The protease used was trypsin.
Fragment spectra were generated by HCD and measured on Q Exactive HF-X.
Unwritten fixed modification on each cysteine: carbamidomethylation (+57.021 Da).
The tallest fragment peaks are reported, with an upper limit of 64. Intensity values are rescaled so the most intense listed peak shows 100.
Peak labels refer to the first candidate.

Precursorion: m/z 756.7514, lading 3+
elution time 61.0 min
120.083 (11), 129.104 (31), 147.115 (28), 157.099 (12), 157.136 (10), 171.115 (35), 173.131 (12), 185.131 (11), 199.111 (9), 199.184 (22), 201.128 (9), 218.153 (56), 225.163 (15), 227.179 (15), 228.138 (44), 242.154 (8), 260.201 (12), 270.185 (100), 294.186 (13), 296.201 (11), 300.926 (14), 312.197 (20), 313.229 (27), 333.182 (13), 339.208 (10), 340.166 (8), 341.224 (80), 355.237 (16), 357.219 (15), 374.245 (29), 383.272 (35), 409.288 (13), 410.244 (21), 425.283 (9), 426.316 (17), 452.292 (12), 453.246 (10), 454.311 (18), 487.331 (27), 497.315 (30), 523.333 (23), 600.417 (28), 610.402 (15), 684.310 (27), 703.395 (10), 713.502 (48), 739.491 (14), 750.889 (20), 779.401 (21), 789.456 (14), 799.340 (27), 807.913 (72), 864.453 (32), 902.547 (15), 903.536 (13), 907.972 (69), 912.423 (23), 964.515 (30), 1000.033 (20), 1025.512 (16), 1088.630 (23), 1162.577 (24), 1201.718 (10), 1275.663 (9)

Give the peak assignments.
{"147.12": "y1", "218.15": "y2", "333.18": "y3", "684.31": "y6", "799.34": "y7", "912.42": "y8", "1025.51": "y9", "1162.58": "y10", "1275.66": "y11", "750.89": "y14++", "779.40": "y15++", "807.91": "y16++", "864.45": "y17++", "907.97": "y18++", "964.52": "y19++", "1000.03": "y20++", "171.12": "b2", "270.19": "b3", "341.22": "b4", "454.31": "b5", "129.10": "y1-H2O", "201.13": "y2-NH3", "523.33": "b6-H2O", "313.23": "a4", "426.32": "a5", "157.10": "internal GV", "157.14": "internal AL-CO", "185.13": "internal AL", "199.18": "internal LL-CO", "227.18": "internal LL", "228.14": "internal GVA", "242.15": "internal GAI", "339.21": "internal PGAI"}

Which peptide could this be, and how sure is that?
IGVALSIGGPGAIHLLN[Deamidated]GMYDAK, confident